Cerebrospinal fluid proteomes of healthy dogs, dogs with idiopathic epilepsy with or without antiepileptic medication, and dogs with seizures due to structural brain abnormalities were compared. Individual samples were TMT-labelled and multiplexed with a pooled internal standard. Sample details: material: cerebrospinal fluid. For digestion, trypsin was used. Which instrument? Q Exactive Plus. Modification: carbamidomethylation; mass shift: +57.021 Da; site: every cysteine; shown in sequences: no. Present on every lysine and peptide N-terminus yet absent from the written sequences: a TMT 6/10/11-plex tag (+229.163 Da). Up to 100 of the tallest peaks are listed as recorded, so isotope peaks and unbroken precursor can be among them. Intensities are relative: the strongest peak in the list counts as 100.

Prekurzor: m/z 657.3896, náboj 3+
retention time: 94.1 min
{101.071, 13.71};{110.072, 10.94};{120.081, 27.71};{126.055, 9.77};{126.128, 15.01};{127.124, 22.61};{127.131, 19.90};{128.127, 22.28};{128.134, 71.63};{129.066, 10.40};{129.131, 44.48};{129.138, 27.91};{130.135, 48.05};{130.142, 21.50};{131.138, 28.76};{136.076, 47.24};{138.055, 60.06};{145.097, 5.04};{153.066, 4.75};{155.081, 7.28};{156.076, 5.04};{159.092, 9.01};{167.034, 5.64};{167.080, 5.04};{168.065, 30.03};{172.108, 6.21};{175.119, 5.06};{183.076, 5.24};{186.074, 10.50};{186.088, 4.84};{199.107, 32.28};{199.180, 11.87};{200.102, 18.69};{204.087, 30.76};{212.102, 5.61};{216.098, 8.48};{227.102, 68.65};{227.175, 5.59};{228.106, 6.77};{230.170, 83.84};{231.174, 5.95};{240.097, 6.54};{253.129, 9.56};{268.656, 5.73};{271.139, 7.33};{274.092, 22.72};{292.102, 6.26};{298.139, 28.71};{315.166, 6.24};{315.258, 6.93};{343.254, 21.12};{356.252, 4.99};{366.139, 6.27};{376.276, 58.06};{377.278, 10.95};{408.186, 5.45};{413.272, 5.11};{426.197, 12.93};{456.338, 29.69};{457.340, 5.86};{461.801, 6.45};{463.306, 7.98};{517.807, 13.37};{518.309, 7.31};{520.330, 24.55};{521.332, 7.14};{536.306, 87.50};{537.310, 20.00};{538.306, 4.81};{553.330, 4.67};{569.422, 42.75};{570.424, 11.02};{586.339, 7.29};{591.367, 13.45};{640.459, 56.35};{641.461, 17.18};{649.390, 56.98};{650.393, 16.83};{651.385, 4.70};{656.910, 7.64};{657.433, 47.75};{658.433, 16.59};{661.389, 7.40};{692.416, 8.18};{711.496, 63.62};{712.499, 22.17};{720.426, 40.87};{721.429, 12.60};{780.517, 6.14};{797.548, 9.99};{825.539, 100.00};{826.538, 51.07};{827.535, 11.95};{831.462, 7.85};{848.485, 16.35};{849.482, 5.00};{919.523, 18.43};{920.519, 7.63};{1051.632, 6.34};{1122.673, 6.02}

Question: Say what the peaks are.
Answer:
| m/z | ion |
|---|---|
| 101.071 | Q immonium |
| 126.128 | reporter ion |
| 127.124 | reporter ion |
| 127.131 | reporter ion |
| 128.127 | reporter ion |
| 128.134 | reporter ion |
| 129.131 | reporter ion |
| 129.138 | reporter ion |
| 130.135 | reporter ion |
| 130.142 | reporter ion |
| 131.138 | reporter ion |
| 172.108 | int. AQ-CO |
| 186.088 | int. AN |
| 199.107 | int. PE-CO |
| 199.180 | int. IL-CO |
| 200.102 | int. AQ |
| 212.102 | int. NP |
| 227.102 | int. PE |
| 227.175 | int. IL |
| 228.106 | int. PE 13C |
| 230.170 | cleaved tag |
| 231.174 | cleaved tag 13C |
| 268.656 | y2^2+ |
| 271.139 | int. AQA |
| 298.139 | int. PEA |
| 315.258 | a1 |
| 343.254 | b1 |
| 376.276 | y1 |
| 377.278 | y1 13C |
| 426.197 | int. PEAQ |
| 456.338 | b2 |
| 457.340 | b2 13C |
| 536.306 | y2 |
| 537.310 | y2 13C |
| 569.422 | b3 |
| 570.424 | b3 13C |
| 640.459 | b4 |
| 641.461 | b4 13C |
| 649.390 | y3 |
| 650.393 | y3 13C |
| 651.385 | p-H2O^3+ |
| 711.496 | b5 |
| 712.499 | b5 13C |
| 720.426 | y4 |
| 721.429 | y4 13C |
| 797.548 | a6 |
| 825.539 | b6 |
| 826.538 | b6 13C |
| 827.535 | b6 13C2 |
| 831.462 | y5-NH3 |
| 848.485 | y5 |
| 849.482 | y5 13C |
| 919.523 | y6 |
| 920.519 | y6 13C |
| 1051.632 | b8 |
| 1122.673 | b9 |

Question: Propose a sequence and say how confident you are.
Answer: {"LILAANPEAQALCK": "99%"}

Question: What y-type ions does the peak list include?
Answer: y1, y2, y3, y4, y5 and y6.